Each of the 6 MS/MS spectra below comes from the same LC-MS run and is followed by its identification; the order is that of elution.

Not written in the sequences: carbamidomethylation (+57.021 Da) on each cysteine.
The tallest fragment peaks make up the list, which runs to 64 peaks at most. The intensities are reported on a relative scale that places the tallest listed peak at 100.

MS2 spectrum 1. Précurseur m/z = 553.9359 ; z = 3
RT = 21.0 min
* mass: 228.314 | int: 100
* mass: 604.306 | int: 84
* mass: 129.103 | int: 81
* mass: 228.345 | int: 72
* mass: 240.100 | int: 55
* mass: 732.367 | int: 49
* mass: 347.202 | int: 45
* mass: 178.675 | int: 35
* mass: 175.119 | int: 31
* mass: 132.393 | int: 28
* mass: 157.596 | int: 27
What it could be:
- AKQDLDEQQQETAR [0.90]
Intensity explained: 35%
Peak assignments:
* mass: 228.314 | int: 100 | ann: ?
* mass: 604.306 | int: 84 | ann: y5
* mass: 129.103 | int: 81 | ann: ?
* mass: 228.345 | int: 72 | ann: ?
* mass: 240.100 | int: 55 | ann: ?
* mass: 732.367 | int: 49 | ann: y6
* mass: 347.202 | int: 45 | ann: y3
* mass: 178.675 | int: 35 | ann: ?
* mass: 175.119 | int: 31 | ann: y1
* mass: 132.393 | int: 28 | ann: ?
* mass: 157.596 | int: 27 | ann: ?

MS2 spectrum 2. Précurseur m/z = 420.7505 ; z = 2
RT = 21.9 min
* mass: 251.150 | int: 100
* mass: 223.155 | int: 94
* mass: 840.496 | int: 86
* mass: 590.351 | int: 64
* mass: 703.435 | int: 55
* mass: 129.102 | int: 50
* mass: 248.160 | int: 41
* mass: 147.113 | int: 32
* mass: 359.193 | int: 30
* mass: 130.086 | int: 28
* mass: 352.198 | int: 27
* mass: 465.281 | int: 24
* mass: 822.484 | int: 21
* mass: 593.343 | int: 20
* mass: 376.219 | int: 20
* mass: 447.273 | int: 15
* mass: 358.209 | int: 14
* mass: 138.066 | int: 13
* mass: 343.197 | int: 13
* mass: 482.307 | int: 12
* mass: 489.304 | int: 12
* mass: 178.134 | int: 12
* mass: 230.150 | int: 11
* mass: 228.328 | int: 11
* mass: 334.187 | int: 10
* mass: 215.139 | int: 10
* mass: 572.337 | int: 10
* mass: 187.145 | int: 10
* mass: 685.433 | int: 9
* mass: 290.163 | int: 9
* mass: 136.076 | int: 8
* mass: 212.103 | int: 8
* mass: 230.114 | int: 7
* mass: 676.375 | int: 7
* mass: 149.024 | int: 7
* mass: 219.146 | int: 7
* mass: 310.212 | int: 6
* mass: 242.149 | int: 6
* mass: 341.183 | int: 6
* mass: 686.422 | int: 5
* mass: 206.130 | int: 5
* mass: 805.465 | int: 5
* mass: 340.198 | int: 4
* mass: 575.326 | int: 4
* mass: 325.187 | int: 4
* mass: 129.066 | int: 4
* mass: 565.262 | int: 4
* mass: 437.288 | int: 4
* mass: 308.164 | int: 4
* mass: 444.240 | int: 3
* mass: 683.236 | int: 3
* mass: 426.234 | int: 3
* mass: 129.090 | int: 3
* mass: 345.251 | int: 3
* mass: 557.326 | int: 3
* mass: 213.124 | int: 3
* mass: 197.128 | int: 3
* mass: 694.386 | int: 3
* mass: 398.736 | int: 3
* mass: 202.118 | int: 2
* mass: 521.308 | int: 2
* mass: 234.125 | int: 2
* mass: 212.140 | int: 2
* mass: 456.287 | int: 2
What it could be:
- HLTIQTK [0.99]
Intensity explained: 82%
Peak assignments:
* mass: 251.150 | int: 100 | ann: b2
* mass: 223.155 | int: 94 | ann: a2
* mass: 840.496 | int: 86 | ann: parent
* mass: 590.351 | int: 64 | ann: y5
* mass: 703.435 | int: 55 | ann: y6
* mass: 129.102 | int: 50 | ann: y1-H2O
* mass: 248.160 | int: 41 | ann: y2
* mass: 147.113 | int: 32 | ann: y1
* mass: 359.193 | int: 30 | ann: y3-NH3
* mass: 130.086 | int: 28 | ann: y1-NH3
* mass: 352.198 | int: 27 | ann: b3
* mass: 465.281 | int: 24 | ann: b4
* mass: 822.484 | int: 21 | ann: ?
* mass: 593.343 | int: 20 | ann: b5
* mass: 376.219 | int: 20 | ann: y3
* mass: 447.273 | int: 15 | ann: b4-H2O
* mass: 358.209 | int: 14 | ann: y3-H2O
* mass: 138.066 | int: 13 | ann: ?
* mass: 343.197 | int: 13 | ann: int TIQ
* mass: 482.307 | int: 12 | ann: ?
* mass: 489.304 | int: 12 | ann: y4
* mass: 178.134 | int: 12 | ann: ?
* mass: 230.150 | int: 11 | ann: y2-H2O
* mass: 228.328 | int: 11 | ann: ?
* mass: 334.187 | int: 10 | ann: b3-H2O
* mass: 215.139 | int: 10 | ann: int LT
* mass: 572.337 | int: 10 | ann: y5-H2O
* mass: 187.145 | int: 10 | ann: int LT-CO
* mass: 685.433 | int: 9 | ann: ?
* mass: 290.163 | int: 9 | ann: ?
* mass: 136.076 | int: 8 | ann: ?
* mass: 212.103 | int: 8 | ann: int QT-H2O
* mass: 230.114 | int: 7 | ann: int QT
* mass: 676.375 | int: 7 | ann: b6-H2O
* mass: 149.024 | int: 7 | ann: ?
* mass: 219.146 | int: 7 | ann: ?
* mass: 310.212 | int: 6 | ann: ?
* mass: 242.149 | int: 6 | ann: int IQ
* mass: 341.183 | int: 6 | ann: ?
* mass: 686.422 | int: 5 | ann: ?
* mass: 206.130 | int: 5 | ann: ?
* mass: 805.465 | int: 5 | ann: ?
* mass: 340.198 | int: 4 | ann: ?
* mass: 575.326 | int: 4 | ann: b5-H2O
* mass: 325.187 | int: 4 | ann: int TIQ-H2O
* mass: 129.066 | int: 4 | ann: ?
* mass: 565.262 | int: 4 | ann: ?
* mass: 437.288 | int: 4 | ann: a4
* mass: 308.164 | int: 4 | ann: ?
* mass: 444.240 | int: 3 | ann: ?
* mass: 683.236 | int: 3 | ann: ?
* mass: 426.234 | int: 3 | ann: ?
* mass: 129.090 | int: 3 | ann: ?
* mass: 345.251 | int: 3 | ann: ?
* mass: 557.326 | int: 3 | ann: ?
* mass: 213.124 | int: 3 | ann: ?
* mass: 197.128 | int: 3 | ann: int LT-H2O
* mass: 694.386 | int: 3 | ann: b6
* mass: 398.736 | int: 3 | ann: ?
* mass: 202.118 | int: 2 | ann: int QT-CO
* mass: 521.308 | int: 2 | ann: ?
* mass: 234.125 | int: 2 | ann: ?
* mass: 212.140 | int: 2 | ann: ?
* mass: 456.287 | int: 2 | ann: ?

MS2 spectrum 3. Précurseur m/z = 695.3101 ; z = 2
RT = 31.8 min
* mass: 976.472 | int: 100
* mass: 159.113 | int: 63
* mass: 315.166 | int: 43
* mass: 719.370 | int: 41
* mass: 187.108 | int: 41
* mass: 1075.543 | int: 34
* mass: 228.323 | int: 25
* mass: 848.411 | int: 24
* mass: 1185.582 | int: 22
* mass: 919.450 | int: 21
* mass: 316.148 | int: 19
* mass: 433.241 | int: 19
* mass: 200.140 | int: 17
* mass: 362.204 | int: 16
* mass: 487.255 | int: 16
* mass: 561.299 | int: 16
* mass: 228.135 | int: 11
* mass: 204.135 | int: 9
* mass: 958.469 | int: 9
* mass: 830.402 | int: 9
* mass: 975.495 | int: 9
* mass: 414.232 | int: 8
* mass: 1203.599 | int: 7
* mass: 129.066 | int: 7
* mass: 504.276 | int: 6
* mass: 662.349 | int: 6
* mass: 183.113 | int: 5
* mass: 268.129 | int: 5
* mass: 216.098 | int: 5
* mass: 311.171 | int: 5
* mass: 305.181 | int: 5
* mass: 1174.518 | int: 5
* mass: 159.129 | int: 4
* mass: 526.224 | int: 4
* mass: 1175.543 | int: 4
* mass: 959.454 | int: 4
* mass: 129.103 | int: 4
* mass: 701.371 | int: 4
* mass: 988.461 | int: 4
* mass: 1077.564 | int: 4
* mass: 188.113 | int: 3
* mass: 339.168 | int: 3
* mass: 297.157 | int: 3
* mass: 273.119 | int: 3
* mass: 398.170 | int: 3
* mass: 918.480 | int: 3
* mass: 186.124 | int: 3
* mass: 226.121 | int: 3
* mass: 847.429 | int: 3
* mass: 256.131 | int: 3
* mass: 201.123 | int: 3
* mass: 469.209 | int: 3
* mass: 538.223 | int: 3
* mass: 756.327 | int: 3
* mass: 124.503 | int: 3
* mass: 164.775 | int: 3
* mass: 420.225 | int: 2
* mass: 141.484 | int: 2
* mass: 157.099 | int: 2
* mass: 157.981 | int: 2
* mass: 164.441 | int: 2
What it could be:
- TNGEDGDLTPGGEK [0.85]
Intensity explained: 14%
Peak assignments:
* mass: 976.472 | int: 100 | ann: ?
* mass: 159.113 | int: 63 | ann: ?
* mass: 315.166 | int: 43 | ann: y3-H2O
* mass: 719.370 | int: 41 | ann: ?
* mass: 187.108 | int: 41 | ann: ?
* mass: 1075.543 | int: 34 | ann: ?
* mass: 228.323 | int: 25 | ann: ?
* mass: 848.411 | int: 24 | ann: ?
* mass: 1185.582 | int: 22 | ann: ?
* mass: 919.450 | int: 21 | ann: ?
* mass: 316.148 | int: 19 | ann: y3-NH3
* mass: 433.241 | int: 19 | ann: ?
* mass: 200.140 | int: 17 | ann: ?
* mass: 362.204 | int: 16 | ann: ?
* mass: 487.255 | int: 16 | ann: y5
* mass: 561.299 | int: 16 | ann: ?
* mass: 228.135 | int: 11 | ann: ?
* mass: 204.135 | int: 9 | ann: ?
* mass: 958.469 | int: 9 | ann: ?
* mass: 830.402 | int: 9 | ann: ?
* mass: 975.495 | int: 9 | ann: ?
* mass: 414.232 | int: 8 | ann: ?
* mass: 1203.599 | int: 7 | ann: ?
* mass: 129.066 | int: 7 | ann: ?
* mass: 504.276 | int: 6 | ann: ?
* mass: 662.349 | int: 6 | ann: ?
* mass: 183.113 | int: 5 | ann: ?
* mass: 268.129 | int: 5 | ann: ?
* mass: 216.098 | int: 5 | ann: b2
* mass: 311.171 | int: 5 | ann: ?
* mass: 305.181 | int: 5 | ann: ?
* mass: 1174.518 | int: 5 | ann: y12
* mass: 159.129 | int: 4 | ann: ?
* mass: 526.224 | int: 4 | ann: ?
* mass: 1175.543 | int: 4 | ann: ?
* mass: 959.454 | int: 4 | ann: ?
* mass: 129.103 | int: 4 | ann: y1-H2O
* mass: 701.371 | int: 4 | ann: y7
* mass: 988.461 | int: 4 | ann: y10
* mass: 1077.564 | int: 4 | ann: ?
* mass: 188.113 | int: 3 | ann: ?
* mass: 339.168 | int: 3 | ann: ?
* mass: 297.157 | int: 3 | ann: ?
* mass: 273.119 | int: 3 | ann: b3
* mass: 398.170 | int: 3 | ann: ?
* mass: 918.480 | int: 3 | ann: ?
* mass: 186.124 | int: 3 | ann: ?
* mass: 226.121 | int: 3 | ann: ?
* mass: 847.429 | int: 3 | ann: ?
* mass: 256.131 | int: 3 | ann: ?
* mass: 201.123 | int: 3 | ann: ?
* mass: 469.209 | int: 3 | ann: ?
* mass: 538.223 | int: 3 | ann: ?
* mass: 756.327 | int: 3 | ann: ?
* mass: 124.503 | int: 3 | ann: ?
* mass: 164.775 | int: 3 | ann: ?
* mass: 420.225 | int: 2 | ann: ?
* mass: 141.484 | int: 2 | ann: ?
* mass: 157.099 | int: 2 | ann: ?
* mass: 157.981 | int: 2 | ann: ?
* mass: 164.441 | int: 2 | ann: ?

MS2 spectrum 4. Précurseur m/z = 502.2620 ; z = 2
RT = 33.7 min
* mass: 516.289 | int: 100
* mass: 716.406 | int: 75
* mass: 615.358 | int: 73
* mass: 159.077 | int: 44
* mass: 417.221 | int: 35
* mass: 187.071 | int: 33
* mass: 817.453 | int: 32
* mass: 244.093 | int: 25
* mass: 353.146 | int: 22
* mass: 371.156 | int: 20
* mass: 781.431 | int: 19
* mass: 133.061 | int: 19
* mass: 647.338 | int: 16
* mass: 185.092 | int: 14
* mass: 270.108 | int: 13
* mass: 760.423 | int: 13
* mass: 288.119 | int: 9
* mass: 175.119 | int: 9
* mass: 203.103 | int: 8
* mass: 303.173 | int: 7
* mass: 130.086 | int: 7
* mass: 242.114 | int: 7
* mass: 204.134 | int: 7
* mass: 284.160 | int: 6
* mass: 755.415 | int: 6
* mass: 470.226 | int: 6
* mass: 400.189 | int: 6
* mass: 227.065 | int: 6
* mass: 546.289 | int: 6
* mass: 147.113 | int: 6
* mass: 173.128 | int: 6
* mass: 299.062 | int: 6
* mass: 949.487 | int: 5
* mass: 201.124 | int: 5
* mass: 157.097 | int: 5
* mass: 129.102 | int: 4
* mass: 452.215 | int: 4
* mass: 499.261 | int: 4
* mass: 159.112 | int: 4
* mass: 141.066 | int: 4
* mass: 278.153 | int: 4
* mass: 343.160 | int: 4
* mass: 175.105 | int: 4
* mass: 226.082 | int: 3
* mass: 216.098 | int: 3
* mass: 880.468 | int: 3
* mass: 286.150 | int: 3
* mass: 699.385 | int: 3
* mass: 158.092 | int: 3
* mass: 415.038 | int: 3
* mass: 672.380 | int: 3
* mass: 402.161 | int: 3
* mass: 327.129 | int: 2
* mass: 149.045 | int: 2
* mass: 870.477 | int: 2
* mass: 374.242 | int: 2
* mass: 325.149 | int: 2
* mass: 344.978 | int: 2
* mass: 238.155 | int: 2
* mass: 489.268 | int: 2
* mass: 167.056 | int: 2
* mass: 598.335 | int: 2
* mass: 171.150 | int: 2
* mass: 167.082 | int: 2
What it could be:
- DATTVVNGAR [0.99]
Intensity explained: 65%
Peak assignments:
* mass: 516.289 | int: 100 | ann: y5
* mass: 716.406 | int: 75 | ann: y7
* mass: 615.358 | int: 73 | ann: y6
* mass: 159.077 | int: 44 | ann: a2
* mass: 417.221 | int: 35 | ann: y4
* mass: 187.071 | int: 33 | ann: b2
* mass: 817.453 | int: 32 | ann: y8
* mass: 244.093 | int: 25 | ann: ?
* mass: 353.146 | int: 22 | ann: ?
* mass: 371.156 | int: 20 | ann: b4-H2O
* mass: 781.431 | int: 19 | ann: ?
* mass: 133.061 | int: 19 | ann: ?
* mass: 647.338 | int: 16 | ann: ?
* mass: 185.092 | int: 14 | ann: int TT-H2O
* mass: 270.108 | int: 13 | ann: b3-H2O
* mass: 760.423 | int: 13 | ann: ?
* mass: 288.119 | int: 9 | ann: b3
* mass: 175.119 | int: 9 | ann: y1
* mass: 203.103 | int: 8 | ann: int TT
* mass: 303.173 | int: 7 | ann: ?
* mass: 130.086 | int: 7 | ann: ?
* mass: 242.114 | int: 7 | ann: ?
* mass: 204.134 | int: 7 | ann: ?
* mass: 284.160 | int: 6 | ann: ?
* mass: 755.415 | int: 6 | ann: ?
* mass: 470.226 | int: 6 | ann: b5-H2O
* mass: 400.189 | int: 6 | ann: ?
* mass: 227.065 | int: 6 | ann: ?
* mass: 546.289 | int: 6 | ann: ?
* mass: 147.113 | int: 6 | ann: ?
* mass: 173.128 | int: 6 | ann: int TV-CO
* mass: 299.062 | int: 6 | ann: ?
* mass: 949.487 | int: 5 | ann: ?
* mass: 201.124 | int: 5 | ann: int TV
* mass: 157.097 | int: 5 | ann: ?
* mass: 129.102 | int: 4 | ann: ?
* mass: 452.215 | int: 4 | ann: ?
* mass: 499.261 | int: 4 | ann: y5-NH3
* mass: 159.112 | int: 4 | ann: ?
* mass: 141.066 | int: 4 | ann: ?
* mass: 278.153 | int: 4 | ann: ?
* mass: 343.160 | int: 4 | ann: ?
* mass: 175.105 | int: 4 | ann: ?
* mass: 226.082 | int: 3 | ann: ?
* mass: 216.098 | int: 3 | ann: ?
* mass: 880.468 | int: 3 | ann: ?
* mass: 286.150 | int: 3 | ann: y3-NH3
* mass: 699.385 | int: 3 | ann: y7-NH3
* mass: 158.092 | int: 3 | ann: y1-NH3
* mass: 415.038 | int: 3 | ann: ?
* mass: 672.380 | int: 3 | ann: ?
* mass: 402.161 | int: 3 | ann: ?
* mass: 327.129 | int: 2 | ann: ?
* mass: 149.045 | int: 2 | ann: ?
* mass: 870.477 | int: 2 | ann: y9-H2O
* mass: 374.242 | int: 2 | ann: ?
* mass: 325.149 | int: 2 | ann: ?
* mass: 344.978 | int: 2 | ann: ?
* mass: 238.155 | int: 2 | ann: ?
* mass: 489.268 | int: 2 | ann: ?
* mass: 167.056 | int: 2 | ann: ?
* mass: 598.335 | int: 2 | ann: y6-NH3
* mass: 171.150 | int: 2 | ann: ?
* mass: 167.082 | int: 2 | ann: ?

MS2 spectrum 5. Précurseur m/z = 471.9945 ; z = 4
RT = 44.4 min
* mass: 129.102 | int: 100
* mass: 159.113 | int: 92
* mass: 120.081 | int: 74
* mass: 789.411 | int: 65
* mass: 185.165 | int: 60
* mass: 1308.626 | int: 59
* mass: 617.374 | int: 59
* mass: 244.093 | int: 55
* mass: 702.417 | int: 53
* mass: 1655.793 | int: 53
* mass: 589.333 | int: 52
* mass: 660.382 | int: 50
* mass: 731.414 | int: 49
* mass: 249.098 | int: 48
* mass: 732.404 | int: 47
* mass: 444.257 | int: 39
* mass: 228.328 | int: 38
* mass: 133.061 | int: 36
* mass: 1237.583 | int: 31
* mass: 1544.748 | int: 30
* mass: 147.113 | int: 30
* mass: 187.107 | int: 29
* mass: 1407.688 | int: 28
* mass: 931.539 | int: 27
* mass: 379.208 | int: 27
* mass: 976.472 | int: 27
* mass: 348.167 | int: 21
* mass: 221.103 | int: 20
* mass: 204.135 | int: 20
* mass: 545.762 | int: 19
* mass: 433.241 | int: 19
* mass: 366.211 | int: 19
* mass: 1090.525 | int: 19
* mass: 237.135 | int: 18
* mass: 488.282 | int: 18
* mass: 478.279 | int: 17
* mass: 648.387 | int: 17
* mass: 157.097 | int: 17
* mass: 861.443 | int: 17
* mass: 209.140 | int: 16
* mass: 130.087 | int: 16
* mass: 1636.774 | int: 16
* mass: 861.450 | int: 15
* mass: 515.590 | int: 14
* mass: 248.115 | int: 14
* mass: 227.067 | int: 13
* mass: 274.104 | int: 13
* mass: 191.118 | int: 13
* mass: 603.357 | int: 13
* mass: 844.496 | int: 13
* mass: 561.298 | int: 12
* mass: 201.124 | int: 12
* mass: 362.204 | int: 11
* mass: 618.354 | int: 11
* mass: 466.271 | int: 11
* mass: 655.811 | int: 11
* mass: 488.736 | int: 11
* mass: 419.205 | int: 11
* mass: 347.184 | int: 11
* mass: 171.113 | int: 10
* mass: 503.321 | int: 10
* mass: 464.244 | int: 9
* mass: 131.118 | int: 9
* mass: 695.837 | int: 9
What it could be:
- VIQHVAFNDEDGRLSGK [0.99]
Intensity explained: 45%
Peak assignments:
* mass: 129.102 | int: 100 | ann: y1-H2O
* mass: 159.113 | int: 92 | ann: ?
* mass: 120.081 | int: 74 | ann: F immonium
* mass: 789.411 | int: 65 | ann: ?
* mass: 185.165 | int: 60 | ann: a2
* mass: 1308.626 | int: 59 | ann: y12
* mass: 617.374 | int: 59 | ann: y6
* mass: 244.093 | int: 55 | ann: ?
* mass: 702.417 | int: 53 | ann: ?
* mass: 1655.793 | int: 53 | ann: y15-NH3
* mass: 589.333 | int: 52 | ann: ?
* mass: 660.382 | int: 50 | ann: ?
* mass: 731.414 | int: 49 | ann: ?
* mass: 249.098 | int: 48 | ann: ?
* mass: 732.404 | int: 47 | ann: y7
* mass: 444.257 | int: 39 | ann: ?
* mass: 228.328 | int: 38 | ann: ?
* mass: 133.061 | int: 36 | ann: ?
* mass: 1237.583 | int: 31 | ann: y11
* mass: 1544.748 | int: 30 | ann: y14
* mass: 147.113 | int: 30 | ann: y1
* mass: 187.107 | int: 29 | ann: y2-NH3
* mass: 1407.688 | int: 28 | ann: y13
* mass: 931.539 | int: 27 | ann: ?
* mass: 379.208 | int: 27 | ann: int IQH
* mass: 976.472 | int: 27 | ann: y9
* mass: 348.167 | int: 21 | ann: ?
* mass: 221.103 | int: 20 | ann: ?
* mass: 204.135 | int: 20 | ann: y2
* mass: 545.762 | int: 19 | ann: y10++
* mass: 433.241 | int: 19 | ann: ?
* mass: 366.211 | int: 19 | ann: ?
* mass: 1090.525 | int: 19 | ann: y10
* mass: 237.135 | int: 18 | ann: ?
* mass: 488.282 | int: 18 | ann: ?
* mass: 478.279 | int: 17 | ann: b4
* mass: 648.387 | int: 17 | ann: b6
* mass: 157.097 | int: 17 | ann: ?
* mass: 861.443 | int: 17 | ann: y8
* mass: 209.140 | int: 16 | ann: ?
* mass: 130.087 | int: 16 | ann: y1-NH3
* mass: 1636.774 | int: 16 | ann: ?
* mass: 861.450 | int: 15 | ann: ?
* mass: 515.590 | int: 14 | ann: y14+++
* mass: 248.115 | int: 14 | ann: ?
* mass: 227.067 | int: 13 | ann: ?
* mass: 274.104 | int: 13 | ann: ?
* mass: 191.118 | int: 13 | ann: ?
* mass: 603.357 | int: 13 | ann: ?
* mass: 844.496 | int: 13 | ann: ?
* mass: 561.298 | int: 12 | ann: ?
* mass: 201.124 | int: 12 | ann: ?
* mass: 362.204 | int: 11 | ann: ?
* mass: 618.354 | int: 11 | ann: ?
* mass: 466.271 | int: 11 | ann: ?
* mass: 655.811 | int: 11 | ann: ?
* mass: 488.736 | int: 11 | ann: y9++
* mass: 419.205 | int: 11 | ann: ?
* mass: 347.184 | int: 11 | ann: ?
* mass: 171.113 | int: 10 | ann: ?
* mass: 503.321 | int: 10 | ann: ?
* mass: 464.244 | int: 9 | ann: ?
* mass: 131.118 | int: 9 | ann: ?
* mass: 695.837 | int: 9 | ann: y13-NH3++

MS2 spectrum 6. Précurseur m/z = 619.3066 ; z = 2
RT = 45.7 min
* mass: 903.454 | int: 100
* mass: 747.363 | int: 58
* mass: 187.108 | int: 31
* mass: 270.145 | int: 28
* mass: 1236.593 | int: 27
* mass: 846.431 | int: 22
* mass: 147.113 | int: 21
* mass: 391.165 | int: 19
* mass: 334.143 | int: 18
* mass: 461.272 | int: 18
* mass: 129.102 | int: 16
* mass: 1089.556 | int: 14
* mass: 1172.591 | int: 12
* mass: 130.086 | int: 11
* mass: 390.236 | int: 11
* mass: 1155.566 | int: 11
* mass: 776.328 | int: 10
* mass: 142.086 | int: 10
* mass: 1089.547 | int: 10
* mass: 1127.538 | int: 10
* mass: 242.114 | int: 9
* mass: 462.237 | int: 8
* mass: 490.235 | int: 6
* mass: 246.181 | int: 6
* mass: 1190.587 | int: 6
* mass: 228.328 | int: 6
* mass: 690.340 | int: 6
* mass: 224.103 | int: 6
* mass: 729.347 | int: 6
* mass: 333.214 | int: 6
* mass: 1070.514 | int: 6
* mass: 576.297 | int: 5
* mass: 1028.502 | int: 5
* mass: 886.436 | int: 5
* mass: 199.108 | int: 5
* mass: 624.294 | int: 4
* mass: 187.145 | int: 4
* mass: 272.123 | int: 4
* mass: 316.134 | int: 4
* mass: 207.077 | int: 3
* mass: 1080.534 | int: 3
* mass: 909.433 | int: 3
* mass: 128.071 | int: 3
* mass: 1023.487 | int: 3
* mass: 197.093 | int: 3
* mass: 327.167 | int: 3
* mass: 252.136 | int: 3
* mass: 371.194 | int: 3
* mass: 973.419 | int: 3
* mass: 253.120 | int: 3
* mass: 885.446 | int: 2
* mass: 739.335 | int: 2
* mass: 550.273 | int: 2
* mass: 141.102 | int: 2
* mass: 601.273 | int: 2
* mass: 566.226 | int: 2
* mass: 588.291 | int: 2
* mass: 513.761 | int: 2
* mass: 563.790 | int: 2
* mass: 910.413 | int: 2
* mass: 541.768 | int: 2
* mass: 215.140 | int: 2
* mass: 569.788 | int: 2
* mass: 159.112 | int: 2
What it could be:
- LTNGEVFDTNK [0.90]
Intensity explained: 10%
Peak assignments:
* mass: 903.454 | int: 100 | ann: ?
* mass: 747.363 | int: 58 | ann: ?
* mass: 187.108 | int: 31 | ann: ?
* mass: 270.145 | int: 28 | ann: ?
* mass: 1236.593 | int: 27 | ann: ?
* mass: 846.431 | int: 22 | ann: ?
* mass: 147.113 | int: 21 | ann: y1
* mass: 391.165 | int: 19 | ann: ?
* mass: 334.143 | int: 18 | ann: ?
* mass: 461.272 | int: 18 | ann: ?
* mass: 129.102 | int: 16 | ann: y1-H2O
* mass: 1089.556 | int: 14 | ann: ?
* mass: 1172.591 | int: 12 | ann: ?
* mass: 130.086 | int: 11 | ann: y1-NH3
* mass: 390.236 | int: 11 | ann: ?
* mass: 1155.566 | int: 11 | ann: ?
* mass: 776.328 | int: 10 | ann: ?
* mass: 142.086 | int: 10 | ann: ?
* mass: 1089.547 | int: 10 | ann: ?
* mass: 1127.538 | int: 10 | ann: ?
* mass: 242.114 | int: 9 | ann: ?
* mass: 462.237 | int: 8 | ann: ?
* mass: 490.235 | int: 6 | ann: ?
* mass: 246.181 | int: 6 | ann: ?
* mass: 1190.587 | int: 6 | ann: ?
* mass: 228.328 | int: 6 | ann: ?
* mass: 690.340 | int: 6 | ann: ?
* mass: 224.103 | int: 6 | ann: ?
* mass: 729.347 | int: 6 | ann: ?
* mass: 333.214 | int: 6 | ann: ?
* mass: 1070.514 | int: 6 | ann: ?
* mass: 576.297 | int: 5 | ann: ?
* mass: 1028.502 | int: 5 | ann: ?
* mass: 886.436 | int: 5 | ann: ?
* mass: 199.108 | int: 5 | ann: ?
* mass: 624.294 | int: 4 | ann: y5
* mass: 187.145 | int: 4 | ann: a2
* mass: 272.123 | int: 4 | ann: ?
* mass: 316.134 | int: 4 | ann: ?
* mass: 207.077 | int: 3 | ann: ?
* mass: 1080.534 | int: 3 | ann: ?
* mass: 909.433 | int: 3 | ann: y8
* mass: 128.071 | int: 3 | ann: ?
* mass: 1023.487 | int: 3 | ann: y9
* mass: 197.093 | int: 3 | ann: ?
* mass: 327.167 | int: 3 | ann: ?
* mass: 252.136 | int: 3 | ann: ?
* mass: 371.194 | int: 3 | ann: ?
* mass: 973.419 | int: 3 | ann: ?
* mass: 253.120 | int: 3 | ann: ?
* mass: 885.446 | int: 2 | ann: ?
* mass: 739.335 | int: 2 | ann: ?
* mass: 550.273 | int: 2 | ann: ?
* mass: 141.102 | int: 2 | ann: ?
* mass: 601.273 | int: 2 | ann: ?
* mass: 566.226 | int: 2 | ann: ?
* mass: 588.291 | int: 2 | ann: ?
* mass: 513.761 | int: 2 | ann: ?
* mass: 563.790 | int: 2 | ann: ?
* mass: 910.413 | int: 2 | ann: ?
* mass: 541.768 | int: 2 | ann: ?
* mass: 215.140 | int: 2 | ann: b2
* mass: 569.788 | int: 2 | ann: ?
* mass: 159.112 | int: 2 | ann: ?

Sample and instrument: The sample analysed here came from Kingella kingae PYKK081. Sample details: strain: KK03; genotype: wild type; material: purified type IV pili; medium: chocolate agar. The proteins underwent trypsin digestion. Acquired on Orbitrap Exploris 480.